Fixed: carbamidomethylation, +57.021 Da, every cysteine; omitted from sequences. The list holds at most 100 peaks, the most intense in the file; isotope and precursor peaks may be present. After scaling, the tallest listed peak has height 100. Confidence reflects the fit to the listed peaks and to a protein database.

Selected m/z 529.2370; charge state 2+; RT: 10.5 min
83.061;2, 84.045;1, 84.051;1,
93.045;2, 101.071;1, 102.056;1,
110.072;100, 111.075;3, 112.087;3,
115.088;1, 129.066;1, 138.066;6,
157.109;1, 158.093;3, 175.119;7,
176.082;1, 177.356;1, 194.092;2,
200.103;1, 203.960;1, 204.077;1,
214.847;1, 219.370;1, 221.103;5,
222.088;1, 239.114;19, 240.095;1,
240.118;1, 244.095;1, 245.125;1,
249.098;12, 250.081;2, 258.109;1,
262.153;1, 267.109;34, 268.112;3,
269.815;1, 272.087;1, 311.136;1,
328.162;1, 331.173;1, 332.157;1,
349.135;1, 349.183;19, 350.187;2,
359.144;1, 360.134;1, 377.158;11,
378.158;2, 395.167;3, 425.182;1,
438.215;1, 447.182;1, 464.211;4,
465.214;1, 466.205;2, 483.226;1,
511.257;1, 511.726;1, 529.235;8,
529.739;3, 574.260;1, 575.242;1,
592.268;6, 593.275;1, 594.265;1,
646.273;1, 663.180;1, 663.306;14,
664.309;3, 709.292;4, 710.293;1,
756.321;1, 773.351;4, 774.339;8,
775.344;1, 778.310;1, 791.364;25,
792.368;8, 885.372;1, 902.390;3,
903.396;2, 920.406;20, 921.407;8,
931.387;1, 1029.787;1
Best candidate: HEQAQDSSR
Probability correct: 0.99
Alternatives: none
Elemental formula: C40H64N16O18; Bond coverage: 8 of 8; From protein: Filaggrin (FLG, P20930); Protein's organism: Homo sapiens; Stretches of unproven order: none
Assignments: 84.045 imm E-H2O | 101.071 imm Q | 102.056 imm E | 110.072 imm H | 111.075 imm H 13C | 112.087 imm R-NH3 | 157.109 y1-H2O | 158.093 y1-NH3 | 175.119 y1 | 200.103 internal QA | 239.114 a2 | 240.118 a2 13C | 244.095 internal QD | 245.125 y2-NH3 | 249.098 b2-H2O | 258.109 internal EQ | 262.153 y2 | 267.109 b2 | 268.112 b2 13C | 328.162 internal QAQ | 331.173 y3-H2O | 332.157 y6++ | 349.183 y3 | 350.187 y3 13C | 377.158 b3-H2O | 378.158 b3-H2O 13C | 395.167 b3 | 447.182 y4-NH3 | 464.211 y4 | 465.214 y4 13C | 466.205 b4 | 529.235 precursor++ | 529.739 precursor++ 13C | 574.260 y5-H2O | 575.242 y5-NH3 | 592.268 y5 | 593.275 y5 13C | 594.265 b5 | 663.306 y6 | 664.309 y6 13C | 709.292 b6 | 710.293 b6 13C | 773.351 y7-H2O | 774.339 y7-NH3 | 775.344 y7-NH3 13C | 778.310 b7-H2O | 791.364 y7 | 792.368 y7 13C | 902.390 y8-H2O | 903.396 y8-H2O 13C | 920.406 y8 | 921.407 y8 13C

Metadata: Species: Homo sapiens. Conditions of this sample: material: cell line; strain: OVCAR3. Peptides were produced with trypsin as the protease. The fragments were produced by HCD.